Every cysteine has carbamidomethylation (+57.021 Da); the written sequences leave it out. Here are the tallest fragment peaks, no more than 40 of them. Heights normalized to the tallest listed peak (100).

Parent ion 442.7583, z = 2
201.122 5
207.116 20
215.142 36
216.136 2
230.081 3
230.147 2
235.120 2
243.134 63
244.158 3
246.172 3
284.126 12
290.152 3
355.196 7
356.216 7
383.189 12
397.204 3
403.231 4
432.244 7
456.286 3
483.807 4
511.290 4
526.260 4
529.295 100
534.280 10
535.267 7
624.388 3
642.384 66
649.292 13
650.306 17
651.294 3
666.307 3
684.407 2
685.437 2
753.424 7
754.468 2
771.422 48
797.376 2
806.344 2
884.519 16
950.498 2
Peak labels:
432.244: y4
529.295: y5 +P
642.384: y6 +L
771.422: y7 +E
243.134: b2 +IE
356.216: b3 +L
511.290: y5-18
753.424: y7-18
215.142: a2
383.189: internal-PGEV
397.204: internal-ELPG
Possible peptides:
#1 IELPGEVK: 0.98
Theoretical neutral mass: 883.5015 Da | Mass error: +0.6 ppm | Intensity explained: 69% | Measured neutral mass: 883.502 Da | Residues whose order the peaks leave open: G5-K8

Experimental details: Sample organism: Oncorhynchus mykiss. Conditions of this sample: material: posterior intestinal mucosa; treatment: mock exposure (sterile tryptic soya broth); time: 3 days post exposure; extract: FASP tryptic digest. Protease used: trypsin. Acquired on TripleTOF 5600.